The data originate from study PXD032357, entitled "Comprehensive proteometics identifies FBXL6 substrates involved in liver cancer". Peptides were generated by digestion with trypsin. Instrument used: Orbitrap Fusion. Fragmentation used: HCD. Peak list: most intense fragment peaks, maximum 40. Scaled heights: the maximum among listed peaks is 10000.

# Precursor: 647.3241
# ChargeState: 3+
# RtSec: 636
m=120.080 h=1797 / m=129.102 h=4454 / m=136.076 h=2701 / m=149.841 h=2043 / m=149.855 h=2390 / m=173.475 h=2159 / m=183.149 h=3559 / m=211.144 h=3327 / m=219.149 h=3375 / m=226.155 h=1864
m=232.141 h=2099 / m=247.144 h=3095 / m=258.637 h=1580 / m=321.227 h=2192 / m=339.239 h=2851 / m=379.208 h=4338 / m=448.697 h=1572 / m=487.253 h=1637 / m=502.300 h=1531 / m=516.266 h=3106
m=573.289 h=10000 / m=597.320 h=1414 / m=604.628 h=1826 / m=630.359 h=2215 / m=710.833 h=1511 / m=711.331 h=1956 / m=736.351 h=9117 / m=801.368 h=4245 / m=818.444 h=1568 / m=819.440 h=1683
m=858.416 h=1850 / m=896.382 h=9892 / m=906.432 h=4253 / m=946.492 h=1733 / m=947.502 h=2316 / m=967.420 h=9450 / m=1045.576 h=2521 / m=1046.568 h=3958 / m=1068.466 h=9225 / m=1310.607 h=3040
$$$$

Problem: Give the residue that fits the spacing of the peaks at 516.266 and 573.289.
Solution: The interval measures 57.023 and matches glycine (G), residue mass 57.021.

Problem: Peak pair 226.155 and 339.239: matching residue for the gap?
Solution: A residue mass of 113.084, that of leucine or isoleucine (L/I), matches the observed gap of 113.084.

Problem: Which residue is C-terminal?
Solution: Arginine, i.e. R.

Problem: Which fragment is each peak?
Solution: imm. F = 120.080 | imm. Y = 136.076 | internal PI-CO = 183.149 | internal PI = 211.144 | b2 = 226.155 | y2 = 232.141 | y4 2+ = 258.637 | b3-H2O = 321.227 | b3 = 339.239 | y3 = 379.208 | y7 2+ = 448.697 | b4 = 502.300 | y4 = 516.266 | y5 = 573.289 | y14 3+ = 604.628 | b5 = 630.359 | y11-H2O 2+ = 710.833 | y11-H2O 2+ isotope = 711.331 | y6 = 736.351 | y12 2+ = 801.368 | y7 = 896.382 | y14 2+ = 906.432 | y8 = 967.420 | y9 = 1068.466 | y10 = 1310.607

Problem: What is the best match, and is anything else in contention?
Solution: KPIYQK[+114.0429]TAC[+57.0215]YGHFGR [high]